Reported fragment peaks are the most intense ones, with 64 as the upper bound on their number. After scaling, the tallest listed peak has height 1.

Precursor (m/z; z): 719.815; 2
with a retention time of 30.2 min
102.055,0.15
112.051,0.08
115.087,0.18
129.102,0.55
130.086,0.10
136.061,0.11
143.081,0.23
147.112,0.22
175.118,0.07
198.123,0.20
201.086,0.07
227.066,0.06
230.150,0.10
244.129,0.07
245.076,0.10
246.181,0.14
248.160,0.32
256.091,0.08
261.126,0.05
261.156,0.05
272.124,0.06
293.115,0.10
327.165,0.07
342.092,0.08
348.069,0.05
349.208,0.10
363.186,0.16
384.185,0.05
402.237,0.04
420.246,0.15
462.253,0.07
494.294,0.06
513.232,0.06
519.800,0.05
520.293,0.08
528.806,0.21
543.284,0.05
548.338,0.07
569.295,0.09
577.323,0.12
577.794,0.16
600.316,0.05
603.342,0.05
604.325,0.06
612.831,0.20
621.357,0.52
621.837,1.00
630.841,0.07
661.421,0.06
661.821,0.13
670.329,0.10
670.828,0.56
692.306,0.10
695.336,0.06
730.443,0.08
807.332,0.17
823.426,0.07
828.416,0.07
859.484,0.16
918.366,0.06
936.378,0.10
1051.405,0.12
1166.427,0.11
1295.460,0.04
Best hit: ADS[Phospho]KES[Phospho]LKATTK
Probability: 0.99
Other possibilities: none in contention
Formula: C53H97N15O27P2
Backbone bonds with an ion: 8 of 11
Precursor neutral mass: 1437.615 Da
Fragment annotation: 102.055 -> E immonium; 129.102 -> y1-H2O; 130.086 -> y1-NH3; 147.112 -> y1; 230.150 -> y2-H2O; 248.160 -> y2; 256.091 -> b3-H3PO4; 349.208 -> y3; 384.185 -> b4-H3PO4; 402.237 -> y4-H2O; 420.246 -> y4; 494.294 -> y9-H3PO4^2+; 513.232 -> b5-H3PO4; 543.284 -> y9^2+; 548.338 -> y5; 577.794 -> y10-H3PO4^2+; 661.421 -> y6; 670.828 -> precursor-H3PO4^2+; 730.443 -> y7-H3PO4; 828.416 -> y7; 859.484 -> y8-H3PO4
Likely also present: AAEDDEDDDVDTK (2+), giving 143.081 -> b2; 272.124 -> b3; 363.186 -> y3; 462.253 -> y4; 692.306 -> y6; 807.332 -> y7; 936.378 -> y8; 1051.405 -> y9; 1166.427 -> y10

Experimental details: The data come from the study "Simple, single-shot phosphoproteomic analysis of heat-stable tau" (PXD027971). The study's record names Macaca mulatta and Rattus norvegicus. Recorded for this sample: material: dorsolateral prefrontal cortex; time: 15.5 years of age; age group: young; extract: heat-stable fraction, TiO2 phosphopeptide enrichment. enzyme=trypsin. The measurements were made on Q Exactive.